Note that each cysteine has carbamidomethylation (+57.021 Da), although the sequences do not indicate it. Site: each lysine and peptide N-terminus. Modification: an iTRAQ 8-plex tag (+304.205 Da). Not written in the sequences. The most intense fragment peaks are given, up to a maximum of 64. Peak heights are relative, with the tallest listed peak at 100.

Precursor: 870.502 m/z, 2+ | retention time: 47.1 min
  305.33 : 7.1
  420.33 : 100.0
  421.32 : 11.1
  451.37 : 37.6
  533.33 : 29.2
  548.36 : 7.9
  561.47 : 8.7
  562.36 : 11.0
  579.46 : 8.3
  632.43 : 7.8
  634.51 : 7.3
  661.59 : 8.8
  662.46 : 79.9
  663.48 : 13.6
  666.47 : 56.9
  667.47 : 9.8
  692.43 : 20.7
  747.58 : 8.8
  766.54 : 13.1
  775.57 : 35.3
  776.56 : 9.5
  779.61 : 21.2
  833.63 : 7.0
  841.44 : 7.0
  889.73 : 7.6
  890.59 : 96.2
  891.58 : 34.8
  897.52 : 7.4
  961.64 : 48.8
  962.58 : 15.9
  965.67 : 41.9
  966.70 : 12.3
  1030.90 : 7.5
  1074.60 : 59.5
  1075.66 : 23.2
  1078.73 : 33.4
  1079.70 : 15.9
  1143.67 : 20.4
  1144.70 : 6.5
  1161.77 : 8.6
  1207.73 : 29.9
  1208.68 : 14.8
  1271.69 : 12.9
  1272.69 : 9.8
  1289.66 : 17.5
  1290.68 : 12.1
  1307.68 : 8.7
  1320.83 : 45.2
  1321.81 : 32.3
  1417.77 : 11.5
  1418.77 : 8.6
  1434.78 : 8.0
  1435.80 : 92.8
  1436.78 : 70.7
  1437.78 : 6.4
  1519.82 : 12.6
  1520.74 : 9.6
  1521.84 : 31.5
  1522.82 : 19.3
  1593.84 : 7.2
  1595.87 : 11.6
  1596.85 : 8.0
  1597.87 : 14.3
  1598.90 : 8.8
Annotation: 451.37 = y1; 579.46 = y2; 666.47 = y3; 779.61 = y4; 965.67 = y6; 1078.73 = y7; 1207.73 = y8; 1320.83 = y9; 420.33 = b1; 533.33 = b2; 662.46 = b3; 775.57 = b4; 890.59 = b5; 961.64 = b6; 1074.60 = b7; 1161.77 = b8; 1289.66 = b9; 561.47 = y2-18; 562.36 = y2-17; 833.63 = y5-17; 1143.67 = b8-18; 1271.69 = b9-18; 634.51 = a3; 747.58 = a4; 421.32 = b1 M+1; 663.48 = b3 M+1; 667.47 = y3 M+1; 776.56 = b4 M+1; 891.58 = b5 M+1; 962.58 = b6 M+1; 966.70 = y6 M+1; 1075.66 = b7 M+1; 1079.70 = y7 M+1; 1208.68 = y8 M+1; 1272.69 = b9-18 M+1; 1290.68 = b9 M+1; 1321.81 = y9 M+1
Possible sequences:
1. DIEIDALSQK, 99%
Calculated monoisotopic mass: 1738.9926 Da | Intensity explained: 71% | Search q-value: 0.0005 | Measured neutral mass: 1738.989 Da

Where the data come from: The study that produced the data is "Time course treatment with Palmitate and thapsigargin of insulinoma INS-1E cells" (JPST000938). The biological source of the sample is Rattus rattus. Recorded for this sample: material: INS-1E insulinoma cells; strain: INS-1E. The digesting enzyme was trypsin. Measured on LTQ Orbitrap Velos (CID). Expect fragment mass errors of up to 0.5 m/z.